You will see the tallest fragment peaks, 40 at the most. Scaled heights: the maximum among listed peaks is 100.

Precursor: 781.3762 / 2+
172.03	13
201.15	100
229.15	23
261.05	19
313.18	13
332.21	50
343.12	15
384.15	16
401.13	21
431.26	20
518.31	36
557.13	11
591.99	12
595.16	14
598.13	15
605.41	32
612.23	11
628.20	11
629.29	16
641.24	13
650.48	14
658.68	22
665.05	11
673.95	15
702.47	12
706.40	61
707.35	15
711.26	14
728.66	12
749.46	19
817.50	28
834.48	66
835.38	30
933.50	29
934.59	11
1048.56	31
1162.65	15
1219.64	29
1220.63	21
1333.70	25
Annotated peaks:
| m/z | ion |
|---|---|
| 261.05 | y2 |
| 332.21 | y3 |
| 431.26 | y4 |
| 518.31 | y5 |
| 605.41 | y6 |
| 706.40 | y7 |
| 834.48 | y8 |
| 933.50 | y9 |
| 1048.56 | y10 |
| 1162.65 | y11 |
| 1219.64 | y12 |
| 1333.70 | y13 |
| 229.15 | b2 |
| 343.12 | b3 |
| 629.29 | b6 |
| 817.50 | y8-17 |
| 612.23 | b6-17 |
| 711.26 | b7-17 |
| 201.15 | a2 |
| 707.35 | y7 iso1 |
| 835.38 | y8 iso1 |
| 934.59 | y9 iso1 |
| 1220.63 | y12 iso1 |
Best match: DINGNDVQTSSVANK
P(correct): 99%
Modifications: none
Calculated monoisotopic mass: 1560.7380 Da
Mass error: -0.1 ppm
Explained intensity: 74%
Bonds covered: 12 of 14
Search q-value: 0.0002
Protein match: Peptidase M23 (Ccel_2548, B8I6B1)
Residues: 94-108
Protein's organism: Ruminiclostridium cellulolyticum
Neutral mass: 1560.738 Da
Residues whose order the peaks leave open: D1-I2, N14-K15

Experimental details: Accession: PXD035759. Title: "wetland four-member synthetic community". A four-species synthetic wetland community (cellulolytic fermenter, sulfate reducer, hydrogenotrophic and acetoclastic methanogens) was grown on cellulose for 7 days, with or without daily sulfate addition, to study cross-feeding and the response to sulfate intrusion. Sample conditions: organism: Ruminiclostridium cellulolyticum + Desulfovibrio vulgaris + Methanospirillum hungatei + Methanosaeta concilii; strain: H10 + Hildenborough + JF-1 + GP6; material: cells (quad-culture cell pellet); medium: modified VM medium with 10 g/L cellulose. The digestion used trypsin. Tandem mass spectra were obtained on LTQ Orbitrap Elite by means of HCD fragmentation. Fragment masses are of low resolution, good to about 0.5 m/z.